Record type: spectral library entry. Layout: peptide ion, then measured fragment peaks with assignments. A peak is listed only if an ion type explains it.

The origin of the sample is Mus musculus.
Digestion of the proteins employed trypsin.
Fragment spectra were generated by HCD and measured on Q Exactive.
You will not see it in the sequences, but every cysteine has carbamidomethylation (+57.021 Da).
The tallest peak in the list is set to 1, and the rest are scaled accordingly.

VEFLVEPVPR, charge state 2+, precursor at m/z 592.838
120.081;1.00 (imm F)
175.119;0.24 (y1)
197.129;0.12 (internal-PV)
201.123;0.40 (a2)
229.118;0.46 (b2)
233.164;0.16 (internal-FL-CO)
255.145;0.21 (y2-NH3)
261.159;0.19 (internal-FL)
272.171;0.21 (y2)
376.186;0.11 (b3)
468.294;0.54 (y4)
597.336;0.20 (y5)
696.405;0.29 (y6)
809.486;0.26 (y7)
956.554;0.29 (y8)
Probability correct: 99%

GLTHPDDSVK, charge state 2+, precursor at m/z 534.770
129.103;0.56 (y1-H2O)
130.087;0.52 (y1-NH3)
143.118;0.47 (a2)
147.113;0.55 (y1)
171.113;0.15 (b2)
328.112;0.26 (internal-PDD)
333.213;0.15 (y3)
381.224;0.14 (a4)
399.192;0.16 (y7 2+)
409.220;0.21 (b4)
415.145;0.17 (internal-PDDS)
448.240;0.16 (y4)
660.321;1.00 (y6)
Probability correct: 99%